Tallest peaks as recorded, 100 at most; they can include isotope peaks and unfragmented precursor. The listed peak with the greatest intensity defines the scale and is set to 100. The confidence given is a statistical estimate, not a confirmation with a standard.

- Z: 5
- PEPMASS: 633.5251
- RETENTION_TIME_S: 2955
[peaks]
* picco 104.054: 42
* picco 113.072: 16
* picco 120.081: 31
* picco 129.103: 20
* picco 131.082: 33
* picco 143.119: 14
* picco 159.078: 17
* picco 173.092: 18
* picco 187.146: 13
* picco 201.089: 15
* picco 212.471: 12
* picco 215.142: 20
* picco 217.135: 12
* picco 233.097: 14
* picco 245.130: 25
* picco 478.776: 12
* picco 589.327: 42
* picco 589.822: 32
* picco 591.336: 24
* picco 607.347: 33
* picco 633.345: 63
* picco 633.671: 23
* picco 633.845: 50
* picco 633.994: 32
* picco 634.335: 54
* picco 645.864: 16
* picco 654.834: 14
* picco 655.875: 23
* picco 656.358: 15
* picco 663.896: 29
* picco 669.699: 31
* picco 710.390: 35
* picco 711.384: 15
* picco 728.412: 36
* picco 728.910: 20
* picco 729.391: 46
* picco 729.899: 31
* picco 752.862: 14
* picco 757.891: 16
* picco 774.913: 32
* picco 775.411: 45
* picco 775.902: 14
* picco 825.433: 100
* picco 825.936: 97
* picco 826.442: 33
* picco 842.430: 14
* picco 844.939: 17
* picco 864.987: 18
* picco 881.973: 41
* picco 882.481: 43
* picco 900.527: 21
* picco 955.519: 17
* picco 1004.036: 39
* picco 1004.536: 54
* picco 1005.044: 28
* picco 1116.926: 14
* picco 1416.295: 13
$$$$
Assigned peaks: imm M at 104.054 | imm F at 120.081 | a2 at 131.082 | b2 at 159.078 | int. IT-CO at 187.146 | int. IT at 215.142 | int. PF-CO at 217.135 | int. TM at 233.097 | int. PF at 245.130 | y9++ at 589.327 | y10++ at 645.864 | y16+++ at 669.699 | y11++ at 710.390 | b13++ at 757.891 | y12++ at 774.913 | y12++ isotope at 775.411 | y13++ at 825.433 | y13++ isotope at 825.936 | y13++ 2nd isotope at 826.442 | y14++ at 881.973 | y14++ isotope at 882.481 | y15++ at 955.519 | y16++ at 1004.036 | y16++ isotope at 1004.536 | y16++ 2nd isotope at 1005.044
Call: GTMELLHPFMPFITEEIWQRLPHQGR (0.90)
Calculated monoisotopic mass: 3162.5896 Da
Cleavages seen: 9 of 25
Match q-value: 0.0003
Source protein: Valine--tRNA ligase (valS, A0A1M6FKP0)
Order taken from the database: G1-T2, M3-M10, W18-R26

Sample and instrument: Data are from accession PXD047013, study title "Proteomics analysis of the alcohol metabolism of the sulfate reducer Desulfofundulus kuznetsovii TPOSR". The analysed material came from Desulfofundulus sp. TPOSR. Conditions of this sample: strain: TPOSR (DSM 110707); genome: GCF_011393055.1; material: cells; treatment: lactate (20 mM) as electron donor; time: mid-exponential phase. The digesting enzyme was trypsin. The peptide ions were fragmented by HCD; the mass spectrometer was Orbitrap Exploris 480.